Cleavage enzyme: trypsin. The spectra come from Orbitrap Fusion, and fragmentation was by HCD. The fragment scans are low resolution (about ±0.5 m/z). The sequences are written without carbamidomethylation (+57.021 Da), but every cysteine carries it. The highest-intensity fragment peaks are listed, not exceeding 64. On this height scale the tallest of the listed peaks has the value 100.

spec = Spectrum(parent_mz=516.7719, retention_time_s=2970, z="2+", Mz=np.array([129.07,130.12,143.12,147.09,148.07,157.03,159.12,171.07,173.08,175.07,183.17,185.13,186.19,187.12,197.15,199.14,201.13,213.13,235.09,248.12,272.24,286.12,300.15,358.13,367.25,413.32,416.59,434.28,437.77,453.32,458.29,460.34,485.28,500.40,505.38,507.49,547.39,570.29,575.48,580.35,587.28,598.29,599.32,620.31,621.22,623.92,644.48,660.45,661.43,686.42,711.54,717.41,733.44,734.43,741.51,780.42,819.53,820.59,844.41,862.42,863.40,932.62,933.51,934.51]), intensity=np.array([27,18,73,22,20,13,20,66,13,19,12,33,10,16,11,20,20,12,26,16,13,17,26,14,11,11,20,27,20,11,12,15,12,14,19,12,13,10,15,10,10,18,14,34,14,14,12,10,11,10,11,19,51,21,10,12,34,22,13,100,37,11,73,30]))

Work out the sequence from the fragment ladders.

Precursor m/z = 516.7719, charge = 2+, neutral mass = 1031.529 Da.

In the y series, reading runs from the C-terminus and begins at water plus a proton (19.018):
y1 147.09: +128.07 = K/Q
y2 248.12: +101.03 = T
y3 434.28: +186.16 = W
y4 505.38: +71.10 = A
y5 620.31: +114.93 = D
y6 733.44: +113.13 = L/I
y7 862.42: +128.98 = E
y8 933.51: +71.09 = A
MH+ - last y ion: 99.03 = V

b fragments, read from the N-terminus, starting with one proton (1.007):
b2 171.07: +170.06 = possibly A + V, or G + L/I (order not shown)
b3 300.15: +129.08 = E
b4 413.32: +113.17 = L/I

Record: peptide VAELDAWTK, matched; mass 1031.529 Da, calculated. The masses do not tell L from I or K from Q, so that choice is not read from the ladders.

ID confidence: 99%
Identified fragments: y1 +K (147.09) | y2 +T (248.12) | y3 +W (434.28) | y4 +A (505.38) | y5 +D (620.31) | y6 +L (733.44) | y6++ (367.25) | y7 +E (862.42) | y8 +A (933.51) | b2 +VA (171.07) | b3 +E (300.15) | b4 +L (413.32) | y1-H2O (129.07) | y7-H2O (844.41) | a2 (143.12) | a3 (272.24) | W immonium (159.12) | y5 M+1 (621.22) | y6 M+1 (734.43) | y7 M+1 (863.40) | y8 M+1 (934.51)